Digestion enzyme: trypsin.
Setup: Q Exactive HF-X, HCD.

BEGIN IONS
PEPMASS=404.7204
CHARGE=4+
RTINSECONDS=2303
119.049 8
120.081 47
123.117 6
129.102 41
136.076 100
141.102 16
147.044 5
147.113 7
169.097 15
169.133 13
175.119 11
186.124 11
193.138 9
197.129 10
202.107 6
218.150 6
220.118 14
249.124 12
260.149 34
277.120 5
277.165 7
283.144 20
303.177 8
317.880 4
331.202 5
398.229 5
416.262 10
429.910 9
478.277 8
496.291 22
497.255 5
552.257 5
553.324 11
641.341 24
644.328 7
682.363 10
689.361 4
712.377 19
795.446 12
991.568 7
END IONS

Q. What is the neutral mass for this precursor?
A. That works out to 1614.852 Da: (m/z − 1.00728) × 4.

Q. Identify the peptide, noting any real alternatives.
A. YFEGKPVIEHIQR
ID confidence: 99%
Could also be: nothing close

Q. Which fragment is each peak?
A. 175.119: y1, 303.177: y2, 416.262: y3, 553.324: y4, 277.165: y4(2+), 682.363: y5, 795.446: y6, 398.229: y6(2+), 991.568: y8, 496.291: y8(2+), 712.377: b12-H2O(2+), 283.144: a2, 169.133: internal-PV-CO, 186.124: internal-GK, 197.129: internal-PV, 249.124: internal-FE-CO, 277.120: internal-FE, 120.081: immonium F, 136.076: immonium Y

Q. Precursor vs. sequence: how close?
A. The error is +0.4 ppm relative to the theoretical m/z of 404.7202.

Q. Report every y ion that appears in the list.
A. y1, y2, y3, y4, y5, y6 and y8.

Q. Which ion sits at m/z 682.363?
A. You are looking at y5 at m/z 682.363, which corresponds to the last 5 residues (EHIQR), charge 1+.